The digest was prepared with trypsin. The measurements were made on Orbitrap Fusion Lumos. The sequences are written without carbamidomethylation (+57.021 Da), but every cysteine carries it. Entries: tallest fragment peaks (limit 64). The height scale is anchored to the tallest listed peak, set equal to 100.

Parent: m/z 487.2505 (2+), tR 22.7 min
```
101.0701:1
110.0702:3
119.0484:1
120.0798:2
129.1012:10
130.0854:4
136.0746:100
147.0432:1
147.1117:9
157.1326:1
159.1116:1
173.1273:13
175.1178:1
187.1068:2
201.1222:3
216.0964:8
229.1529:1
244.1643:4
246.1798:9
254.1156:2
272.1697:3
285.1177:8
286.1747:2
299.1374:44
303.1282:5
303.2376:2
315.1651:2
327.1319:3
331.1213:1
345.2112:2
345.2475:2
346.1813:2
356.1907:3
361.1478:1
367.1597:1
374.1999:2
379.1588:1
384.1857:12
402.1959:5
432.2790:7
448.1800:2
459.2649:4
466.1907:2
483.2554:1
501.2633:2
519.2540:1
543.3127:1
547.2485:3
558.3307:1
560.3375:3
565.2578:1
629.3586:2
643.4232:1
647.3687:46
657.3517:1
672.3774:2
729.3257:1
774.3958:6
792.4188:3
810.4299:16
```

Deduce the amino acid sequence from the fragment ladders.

Precursor: m/z 487.2505; charge: 2+; neutral mass: 972.486 Da.

y-ion ladder, read starting at the C-terminus, from H2O plus a proton (19.018):
y1 147.1117: +128.0939 = K
y2 246.1798: +99.0681 = V
y3 345.2475: +99.0677 = V
y4 432.2790: +87.0315 = S
y5 560.3375: +128.0585 = Q
y6 647.3687: +87.0312 = S
y7 810.4299: +163.0612 = Y
Last y -> MH+ (whole peptide): 163.06 = Y

The peptide comes out as YYSQSVVK, calculated mass 972.492 Da.

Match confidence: confident, 99%
Annotated peaks:
m/z 101.0701: Imm-Q
m/z 129.1012: y1-18
m/z 130.0854: y1-17
m/z 136.0746: Imm-Y
m/z 147.1117: y1
m/z 159.1116: internal SV-28
m/z 187.1068: internal SV
m/z 216.0964: internal SQ
m/z 229.1529: y2-17
m/z 246.1798: y2
m/z 285.1177: internal SQS-18
m/z 286.1747: internal SVV
m/z 299.1374: a2
m/z 303.1282: internal SQS
m/z 315.1651: internal QSV
m/z 327.1319: b2
m/z 345.2475: y3
m/z 361.1478: internal YSQ-18
m/z 379.1588: internal YSQ
m/z 402.1959: internal SQSV
m/z 432.2790: y4
m/z 466.1907: internal YSQS
m/z 543.3127: y5-17
m/z 560.3375: y5
m/z 629.3586: y6-18
m/z 647.3687: y6
m/z 792.4188: y7-18
m/z 810.4299: y7
Likely also present: DGENVIGNR [z=2] - y1 175.1178, y3 346.1813, y4 459.2649, y5 558.3307, y6 672.3774